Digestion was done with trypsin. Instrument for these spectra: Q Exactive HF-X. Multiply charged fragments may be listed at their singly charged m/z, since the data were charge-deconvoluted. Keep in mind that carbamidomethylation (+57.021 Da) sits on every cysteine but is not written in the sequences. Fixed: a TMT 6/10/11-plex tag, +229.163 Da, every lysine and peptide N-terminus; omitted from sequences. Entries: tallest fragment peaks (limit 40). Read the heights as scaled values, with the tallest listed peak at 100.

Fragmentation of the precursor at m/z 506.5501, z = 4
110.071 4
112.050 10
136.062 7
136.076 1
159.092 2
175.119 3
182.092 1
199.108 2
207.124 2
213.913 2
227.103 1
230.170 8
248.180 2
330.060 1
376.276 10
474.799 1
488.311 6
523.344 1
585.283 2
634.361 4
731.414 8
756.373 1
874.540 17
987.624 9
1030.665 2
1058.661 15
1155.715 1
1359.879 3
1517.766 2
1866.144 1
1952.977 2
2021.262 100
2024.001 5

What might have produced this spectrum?
KTADLAPHPEEK [0.99]

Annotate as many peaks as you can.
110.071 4 immonium H
112.050 10 none
136.062 7 none
136.076 1 none
159.092 2 none
175.119 3 none
182.092 1 none
199.108 2 none
207.124 2 none
213.913 2 none
227.103 1 none
230.170 8 cleaved tag
248.180 2 none
330.060 1 none
376.276 10 y1
474.799 1 none
488.311 6 none
523.344 1 none
585.283 2 none
634.361 4 y3
731.414 8 y4
756.373 1 none
874.540 17 b4
987.624 9 b5
1030.665 2 a6
1058.661 15 b6
1155.715 1 b7
1359.879 3 none
1517.766 2 none
1866.144 1 none
1952.977 2 none
2021.262 100 none
2024.001 5 none

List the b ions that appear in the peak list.
b4, b5, b6 and b7.

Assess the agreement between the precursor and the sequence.
The error is -0.3 ppm relative to the theoretical m/z of 506.5502.